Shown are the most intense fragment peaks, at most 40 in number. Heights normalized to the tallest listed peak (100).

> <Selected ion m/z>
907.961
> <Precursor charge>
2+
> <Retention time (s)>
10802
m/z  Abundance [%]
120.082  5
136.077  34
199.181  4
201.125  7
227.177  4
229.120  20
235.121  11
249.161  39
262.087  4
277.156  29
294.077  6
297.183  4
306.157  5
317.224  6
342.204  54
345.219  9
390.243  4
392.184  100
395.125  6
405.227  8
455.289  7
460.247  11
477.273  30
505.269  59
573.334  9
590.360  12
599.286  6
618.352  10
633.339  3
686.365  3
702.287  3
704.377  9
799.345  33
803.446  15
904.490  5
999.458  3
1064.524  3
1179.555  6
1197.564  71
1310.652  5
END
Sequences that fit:
1. YIDLLPTSLPHAVTC[+57.0215]D | likely, 70%
2. YIDLIPTSLPHAVTC[+57.0215]D | long shot, 25%
The sequence fits with Ile and with Leu.
Neutral mass: 1813.907 Da
Peaks accounted for (first sequence):
136.077	immonium Y
199.181	int(LL-CO)
201.125	int(SL)
227.177	int(LL)
229.120	int(ID)
235.121	int(PH)
249.161	a(2)
262.087	int(TC[+57.0215])
277.156	b(2)
294.077	y(2)
306.157	int(PHA)
342.204	int(IDL)
392.184	b(3)
395.125	y(3)
405.227	int(PHAV)
455.289	int(IDLL)
477.273	a(4)
505.269	b(4)
590.360	a(5)
599.286	y(11)²⁺
618.352	b(5)
633.339	int(PTSLPH)
702.287	y(6)
799.345	y(7)
999.458	y(9)
1179.555	y(11)-H2O
1197.564	y(11)
1310.652	y(12)

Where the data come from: Organism of origin: Homo sapiens. Sample details: method: Q Exactive, LC-MS/MS. How were the ions fragmented? By HCD.